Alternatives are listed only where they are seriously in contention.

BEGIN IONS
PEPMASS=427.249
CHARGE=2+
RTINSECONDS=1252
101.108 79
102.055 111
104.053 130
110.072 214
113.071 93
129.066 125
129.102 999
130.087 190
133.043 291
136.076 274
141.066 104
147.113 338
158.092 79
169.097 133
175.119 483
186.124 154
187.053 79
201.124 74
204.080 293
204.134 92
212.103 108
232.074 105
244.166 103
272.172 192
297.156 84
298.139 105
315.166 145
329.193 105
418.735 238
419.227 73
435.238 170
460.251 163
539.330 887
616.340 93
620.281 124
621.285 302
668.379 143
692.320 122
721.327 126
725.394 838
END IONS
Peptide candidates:
  KGEPLGPR (prob. 99%)
Modifications: none
Theoretical neutral mass: 852.4818 Da
Share of listed intensity explained: 44%
Protein match: Brefeldin A-inhibited guanine nucleotide-exchange protein 3 (ARFGEF3, Q5TH69)
Protein positions: 2050-2057
Taxon: Homo sapiens
Measured neutral mass: 852.483 Da
Assigned peaks:
| m/z | ion |
|---|---|
| 101.11 | a1 |
| 102.06 | immonium E |
| 158.09 | y1-NH3 |
| 169.10 | b2-NH3 |
| 175.12 | y1 |
| 186.12 | b2 |
| 272.17 | y2 |
| 297.16 | b3-H2O |
| 298.14 | b3-NH3 |
| 315.17 | b3 |
| 329.19 | y3 |
| 418.74 | parent-NH3(2+) |
| 539.33 | y5 |
| 668.38 | y6 |
| 725.39 | y7 |

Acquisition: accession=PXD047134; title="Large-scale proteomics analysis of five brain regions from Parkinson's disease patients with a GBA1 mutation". The sample was sourced from Homo sapiens. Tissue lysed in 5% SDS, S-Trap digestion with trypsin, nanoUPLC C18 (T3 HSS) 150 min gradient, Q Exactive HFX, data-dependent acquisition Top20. Conditions of this sample: material: brain tissue; clinical group: idiopathic Parkinson's disease. Proteolysis was carried out with trypsin. Note that fragmentation was by HCD.